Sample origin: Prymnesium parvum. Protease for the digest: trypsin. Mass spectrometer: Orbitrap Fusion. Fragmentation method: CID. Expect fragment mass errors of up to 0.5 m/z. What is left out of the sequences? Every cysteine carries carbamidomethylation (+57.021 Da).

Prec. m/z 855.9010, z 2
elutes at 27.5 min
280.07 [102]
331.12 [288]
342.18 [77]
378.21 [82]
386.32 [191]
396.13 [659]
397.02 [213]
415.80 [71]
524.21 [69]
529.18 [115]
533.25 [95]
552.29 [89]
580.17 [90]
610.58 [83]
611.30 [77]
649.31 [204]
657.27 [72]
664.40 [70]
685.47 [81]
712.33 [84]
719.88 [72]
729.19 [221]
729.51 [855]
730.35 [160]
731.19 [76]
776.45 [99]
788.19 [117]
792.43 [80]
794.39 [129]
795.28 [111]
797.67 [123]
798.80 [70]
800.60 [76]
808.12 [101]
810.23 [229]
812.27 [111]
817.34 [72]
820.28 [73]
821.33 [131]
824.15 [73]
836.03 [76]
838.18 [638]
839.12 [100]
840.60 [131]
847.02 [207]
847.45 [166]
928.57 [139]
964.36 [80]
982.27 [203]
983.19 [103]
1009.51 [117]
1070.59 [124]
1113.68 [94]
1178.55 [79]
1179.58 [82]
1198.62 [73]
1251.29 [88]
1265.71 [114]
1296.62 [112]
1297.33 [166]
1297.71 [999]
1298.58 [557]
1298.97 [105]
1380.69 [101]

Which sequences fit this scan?
GGGGGGAPSGGAAQPVSDPSK (very strong)

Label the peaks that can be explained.
1297.71	y14
729.51	y7
396.13	b7-H2O
1298.58	y14 M+1
331.12	y3
397.02	b7-H2O M+1
847.02	precursor-H2O 2+
649.31	y14 2+
982.27	b14
730.35	y7 M+1
928.57	y9
1265.71	b17
983.19	b14 M+1
1380.69	b18
533.25	y5
1113.68	y12
580.17	b9-H2O
712.33	b11 or y7-NH3
964.36	b14-H2O
1178.55	b16

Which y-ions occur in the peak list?
y3, y5, y7, y9, y12 and y14.